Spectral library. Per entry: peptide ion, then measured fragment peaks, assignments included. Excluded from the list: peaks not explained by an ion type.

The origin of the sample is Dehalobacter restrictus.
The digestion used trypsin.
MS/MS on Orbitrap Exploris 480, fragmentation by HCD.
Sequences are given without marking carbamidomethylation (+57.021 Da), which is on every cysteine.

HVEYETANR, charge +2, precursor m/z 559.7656
110.07;100 [imm H]
209.14;82 [a2]
882.39;74 [y7]
981.46;43 [y8]
237.13;38 [b2]
175.12;19 [y1]
753.35;19 [y6]
348.17;13 [b3-H2O]
864.39;11 [y7-H2O]
461.25;9 [y4]
590.29;7 [y5]
112.09;6 [imm R-NH3]
366.18;5 [b3]
158.09;5 [y1-NH3]
272.13;4 [y2-NH3]
136.08;3 [imm Y]
521.23;3 [int. VEYE]
422.16;3 [int. EYE]
Confidence: 0.99